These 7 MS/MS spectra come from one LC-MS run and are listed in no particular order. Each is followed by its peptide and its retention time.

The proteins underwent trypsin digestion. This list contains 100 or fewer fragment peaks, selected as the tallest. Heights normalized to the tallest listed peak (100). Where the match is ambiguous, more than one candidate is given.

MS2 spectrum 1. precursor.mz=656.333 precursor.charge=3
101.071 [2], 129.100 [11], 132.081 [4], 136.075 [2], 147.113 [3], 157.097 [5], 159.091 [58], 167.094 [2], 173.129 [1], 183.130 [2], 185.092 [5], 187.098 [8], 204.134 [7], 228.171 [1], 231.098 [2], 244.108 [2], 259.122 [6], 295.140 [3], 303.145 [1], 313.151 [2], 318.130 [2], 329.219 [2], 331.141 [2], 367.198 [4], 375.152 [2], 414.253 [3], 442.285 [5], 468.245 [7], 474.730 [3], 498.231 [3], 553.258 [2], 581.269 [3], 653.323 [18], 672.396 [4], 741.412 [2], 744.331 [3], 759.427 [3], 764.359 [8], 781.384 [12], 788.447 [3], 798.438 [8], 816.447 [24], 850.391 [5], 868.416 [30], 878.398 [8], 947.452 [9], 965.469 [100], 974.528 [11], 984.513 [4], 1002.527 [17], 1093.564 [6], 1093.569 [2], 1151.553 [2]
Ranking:
1. KVTITESGWPSQGQTYGK (99%)
Fragment ions: y9 at 965.469, W immonium at 159.091, y8 at 868.416, b8 at 816.447, y6 at 653.323, b9 at 1002.527, y7 at 781.384, a9 at 974.528, y9-H2O at 947.452, b8-H2O at 798.438, y7-NH3 at 764.359, y2 at 204.134, y4 at 468.245, int. PS-CO at 157.097, int. PS at 185.092, b6 at 672.396, b9-H2O at 984.513, y3 at 367.198, a8 at 788.447, y9-NH3(2+) at 474.730, b7 at 759.427, int. PSQGQ at 498.231, y1 at 147.113, int. PSQ-H2O at 295.140, int. PSQ at 313.151, int. TESG at 375.152, int. GW at 244.108, int. SGW at 331.141, Q immonium at 101.071, int. TE at 231.098, y10 at 1151.553, int. TES at 318.130, Y immonium at 136.075, b3 at 329.219, b7-H2O at 741.412, b2 at 228.171
Retention time: 19.1 min

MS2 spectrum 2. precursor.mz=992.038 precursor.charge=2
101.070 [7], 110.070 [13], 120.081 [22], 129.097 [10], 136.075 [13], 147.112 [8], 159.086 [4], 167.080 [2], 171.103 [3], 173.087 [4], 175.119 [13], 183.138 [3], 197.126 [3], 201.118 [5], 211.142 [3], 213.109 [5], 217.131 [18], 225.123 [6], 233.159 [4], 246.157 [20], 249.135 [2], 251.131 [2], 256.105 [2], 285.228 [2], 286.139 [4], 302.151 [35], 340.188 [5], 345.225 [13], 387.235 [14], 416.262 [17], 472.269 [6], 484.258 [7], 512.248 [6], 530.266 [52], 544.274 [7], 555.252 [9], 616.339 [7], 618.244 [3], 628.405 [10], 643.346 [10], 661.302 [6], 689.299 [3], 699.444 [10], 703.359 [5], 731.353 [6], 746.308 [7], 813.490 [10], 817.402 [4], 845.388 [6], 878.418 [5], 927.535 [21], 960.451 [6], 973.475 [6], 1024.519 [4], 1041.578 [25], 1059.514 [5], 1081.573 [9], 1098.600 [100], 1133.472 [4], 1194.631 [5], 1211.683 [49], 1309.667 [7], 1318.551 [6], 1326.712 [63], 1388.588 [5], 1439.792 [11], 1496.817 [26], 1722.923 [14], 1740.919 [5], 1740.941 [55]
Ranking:
1. (+42.01)-SIPFGLDLGNNNAVLAVAR (99%)
Fragment ions: y11 at 1098.600, y13 at 1326.712, y17 at 1740.941, y12 at 1211.683, int. PFG at 302.151, y15 at 1496.817, y10 at 1041.578, F immonium at 120.081, y9 at 927.535, y2 at 246.157, y4 at 416.262, y17-H2O at 1722.923, y1 at 175.119, y3 at 345.225, y14 at 1439.792, y8 at 813.490, int. PFGLDL at 643.346, y6 at 628.405, y7 at 699.444, y11-NH3 at 1081.573, b5 at 544.274, b2-H2O at 225.123, b3 at 340.188, int. GLD at 286.139, int. IP at 211.142
Retention time: 85.1 min

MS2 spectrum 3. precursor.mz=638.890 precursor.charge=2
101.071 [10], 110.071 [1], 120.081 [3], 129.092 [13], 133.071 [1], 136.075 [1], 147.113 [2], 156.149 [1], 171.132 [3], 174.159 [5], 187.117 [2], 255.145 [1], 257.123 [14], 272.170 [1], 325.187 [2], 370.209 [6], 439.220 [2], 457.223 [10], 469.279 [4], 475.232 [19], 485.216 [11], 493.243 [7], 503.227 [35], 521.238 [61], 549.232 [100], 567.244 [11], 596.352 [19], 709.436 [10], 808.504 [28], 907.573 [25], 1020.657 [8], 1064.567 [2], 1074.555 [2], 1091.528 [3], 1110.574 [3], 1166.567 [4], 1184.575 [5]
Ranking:
1. GAQIVVIPAGVPR (99%)
Fragment ions: y8 at 808.504, y9 at 907.573, y6 at 596.352, b3 at 257.123, y7 at 709.436, a2 at 101.071, y10 at 1020.657, b4 at 370.209, b5 at 469.279, int. PAGV at 325.187, y2 at 272.170, y2-NH3 at 255.145
Retention time: 40.2 min

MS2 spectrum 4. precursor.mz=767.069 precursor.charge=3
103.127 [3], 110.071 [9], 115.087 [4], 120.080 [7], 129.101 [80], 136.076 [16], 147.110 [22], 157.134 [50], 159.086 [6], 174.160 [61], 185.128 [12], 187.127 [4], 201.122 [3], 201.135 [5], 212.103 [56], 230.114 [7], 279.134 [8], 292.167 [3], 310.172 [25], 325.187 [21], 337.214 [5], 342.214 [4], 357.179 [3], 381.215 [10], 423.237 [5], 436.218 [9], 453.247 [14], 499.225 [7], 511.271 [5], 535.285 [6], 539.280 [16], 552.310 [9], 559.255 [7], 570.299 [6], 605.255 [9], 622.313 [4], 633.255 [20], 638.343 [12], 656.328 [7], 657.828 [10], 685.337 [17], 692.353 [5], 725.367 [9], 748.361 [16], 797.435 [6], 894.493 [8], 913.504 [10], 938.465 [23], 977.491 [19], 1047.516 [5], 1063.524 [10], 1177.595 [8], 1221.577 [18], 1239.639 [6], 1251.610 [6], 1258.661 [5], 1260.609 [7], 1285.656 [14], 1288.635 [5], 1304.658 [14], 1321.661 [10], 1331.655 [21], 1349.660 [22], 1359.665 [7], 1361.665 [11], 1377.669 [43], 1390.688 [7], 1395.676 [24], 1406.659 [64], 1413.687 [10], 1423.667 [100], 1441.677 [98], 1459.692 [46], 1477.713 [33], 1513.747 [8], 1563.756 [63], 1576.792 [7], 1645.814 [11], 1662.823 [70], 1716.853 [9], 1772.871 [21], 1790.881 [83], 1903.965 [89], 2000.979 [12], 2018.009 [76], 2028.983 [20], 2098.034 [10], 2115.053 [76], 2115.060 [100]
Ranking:
1. ALPNLQVWRPADGNEVSAAYK (99%)
Fragment ions: y19 at 2115.060, y17 at 1903.965, y16 at 1790.881, y1-H2O at 129.101, y18 at 2018.009, y15 at 1662.823, y14 at 1563.756, int. PN at 212.103, a2 at 157.134, y13 at 1377.669, y2 at 310.172, y9 at 938.465, y1 at 147.110, int. LPN at 325.187, y16-H2O at 1772.871, y12 at 1221.577, Y immonium at 136.076, y5 at 539.280, int. PNLQ at 453.247, b2 at 185.128, y6 at 638.343, y18-NH3 at 2000.979, y15-NH3 at 1645.814, y19-NH3 at 2098.034, y3 at 381.215, int. PNLQV at 552.310, int. SAA at 230.114, y13-H2O at 1359.665, y2-H2O at 292.167
Retention time: 42.0 min

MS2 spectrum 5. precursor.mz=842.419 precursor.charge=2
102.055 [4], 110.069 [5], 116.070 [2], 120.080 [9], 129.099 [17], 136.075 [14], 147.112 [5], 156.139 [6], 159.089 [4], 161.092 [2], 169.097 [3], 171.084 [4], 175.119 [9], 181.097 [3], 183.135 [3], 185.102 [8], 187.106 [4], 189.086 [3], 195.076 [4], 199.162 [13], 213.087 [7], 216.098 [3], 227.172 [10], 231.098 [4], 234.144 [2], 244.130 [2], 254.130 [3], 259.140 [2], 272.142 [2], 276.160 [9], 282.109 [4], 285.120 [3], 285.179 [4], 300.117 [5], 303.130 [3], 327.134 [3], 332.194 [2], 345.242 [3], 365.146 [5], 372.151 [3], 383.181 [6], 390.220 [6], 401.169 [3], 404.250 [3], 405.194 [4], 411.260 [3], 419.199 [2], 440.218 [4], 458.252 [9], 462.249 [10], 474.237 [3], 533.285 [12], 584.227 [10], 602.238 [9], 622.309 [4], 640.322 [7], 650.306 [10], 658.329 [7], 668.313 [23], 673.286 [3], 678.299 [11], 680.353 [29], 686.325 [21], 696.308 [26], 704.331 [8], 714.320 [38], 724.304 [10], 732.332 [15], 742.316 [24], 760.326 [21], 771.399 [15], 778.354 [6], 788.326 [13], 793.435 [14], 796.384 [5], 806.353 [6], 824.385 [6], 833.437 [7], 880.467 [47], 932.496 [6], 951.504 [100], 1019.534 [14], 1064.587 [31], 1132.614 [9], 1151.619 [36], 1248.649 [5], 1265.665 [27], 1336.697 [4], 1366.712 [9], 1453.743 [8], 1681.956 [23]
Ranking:
1. ETSTNSIASIFAWTR (99%)
Fragment ions: y8 at 951.504, y7 at 880.467, y10 at 1151.619, y9 at 1064.587, y5 at 680.353, y11 at 1265.665, y6 at 793.435, y4 at 533.285, y3 at 462.249, y12 at 1366.712, y1 at 175.119, F immonium at 120.080, b6-H2O at 602.238, y13 at 1453.743, b2-H2O at 213.087, b3-H2O at 300.117, b2 at 231.098, int. FAW at 405.194, a1 at 102.055, int. STN-H2O at 285.120, int. TN at 216.098, int. STN at 303.130, b4-H2O at 401.169, int. TS at 189.086, int. TS-CO at 161.092, y2-NH3 at 259.140
Retention time: 65.6 min

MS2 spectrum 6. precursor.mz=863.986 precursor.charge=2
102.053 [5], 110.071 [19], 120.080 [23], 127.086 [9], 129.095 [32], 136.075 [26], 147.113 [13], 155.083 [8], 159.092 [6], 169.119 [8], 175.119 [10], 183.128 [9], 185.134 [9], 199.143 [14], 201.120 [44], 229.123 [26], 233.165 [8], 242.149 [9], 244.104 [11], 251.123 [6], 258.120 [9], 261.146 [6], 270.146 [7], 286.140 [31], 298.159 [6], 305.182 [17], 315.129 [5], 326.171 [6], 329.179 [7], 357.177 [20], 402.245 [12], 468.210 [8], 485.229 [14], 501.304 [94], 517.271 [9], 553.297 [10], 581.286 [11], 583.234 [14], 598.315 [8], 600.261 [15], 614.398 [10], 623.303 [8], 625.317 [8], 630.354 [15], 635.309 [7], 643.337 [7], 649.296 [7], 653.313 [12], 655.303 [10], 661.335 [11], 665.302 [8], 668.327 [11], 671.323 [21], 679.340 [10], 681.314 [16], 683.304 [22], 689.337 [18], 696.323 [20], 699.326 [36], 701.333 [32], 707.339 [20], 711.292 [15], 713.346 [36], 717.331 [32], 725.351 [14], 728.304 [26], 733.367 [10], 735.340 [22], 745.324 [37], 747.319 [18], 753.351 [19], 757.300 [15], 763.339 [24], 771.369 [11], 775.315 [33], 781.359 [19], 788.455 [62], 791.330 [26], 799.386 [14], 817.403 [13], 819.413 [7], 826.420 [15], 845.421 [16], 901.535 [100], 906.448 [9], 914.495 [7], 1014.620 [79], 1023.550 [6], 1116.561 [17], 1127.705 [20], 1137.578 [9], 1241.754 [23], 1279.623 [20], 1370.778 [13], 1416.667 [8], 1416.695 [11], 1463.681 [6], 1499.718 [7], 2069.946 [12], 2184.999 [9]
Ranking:
1. DIGAENLIISSLPVGTK (99%)
Fragment ions: y9 at 901.535, y5 at 501.304, y10 at 1014.620, y8 at 788.455, a2 at 201.120, b7 at 713.346, b3 at 286.140, y12 at 1241.754, b7-NH3 at 696.323, y11 at 1127.705, b4 at 357.177, y3 at 305.182, b6 at 600.261, b8 at 826.420, b6-NH3 at 583.234, y13 at 1370.778, y1 at 147.113, int. IGA at 242.149, b5-H2O at 468.210, a4 at 329.179, int. AEN at 315.129
Retention time: 64.6 min

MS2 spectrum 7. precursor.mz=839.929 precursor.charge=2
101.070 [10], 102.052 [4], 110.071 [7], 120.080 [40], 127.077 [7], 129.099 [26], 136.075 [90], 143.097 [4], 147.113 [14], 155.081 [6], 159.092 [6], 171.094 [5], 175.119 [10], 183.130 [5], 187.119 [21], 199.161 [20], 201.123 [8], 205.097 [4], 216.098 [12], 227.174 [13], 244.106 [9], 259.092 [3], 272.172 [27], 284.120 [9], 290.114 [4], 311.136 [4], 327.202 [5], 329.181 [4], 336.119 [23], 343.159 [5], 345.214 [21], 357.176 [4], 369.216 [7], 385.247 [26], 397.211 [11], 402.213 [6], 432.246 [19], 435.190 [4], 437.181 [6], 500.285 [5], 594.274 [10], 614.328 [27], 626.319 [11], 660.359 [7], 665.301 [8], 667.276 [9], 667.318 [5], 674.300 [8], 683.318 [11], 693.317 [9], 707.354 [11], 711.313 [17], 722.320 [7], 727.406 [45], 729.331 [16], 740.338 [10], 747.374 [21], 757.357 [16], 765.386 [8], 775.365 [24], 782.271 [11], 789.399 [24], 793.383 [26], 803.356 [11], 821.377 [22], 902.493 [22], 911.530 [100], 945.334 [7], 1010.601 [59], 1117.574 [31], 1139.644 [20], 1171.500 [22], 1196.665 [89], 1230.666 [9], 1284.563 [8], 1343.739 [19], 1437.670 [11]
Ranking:
1. GDYFGEVALLNDLPR (99%)
Fragment ions: y8 at 911.530, Y immonium at 136.075, y11 at 1196.665, y9 at 1010.601, y6 at 727.406, F immonium at 120.080, y2 at 272.172, y5 at 614.328, b3 at 336.119, y10 at 1139.644, y12 at 1343.739, int. LL at 227.174, y1 at 175.119, int. LND at 343.159, y4 at 500.285, int. FG at 205.097, int. GEVA at 357.176
Retention time: 67.4 min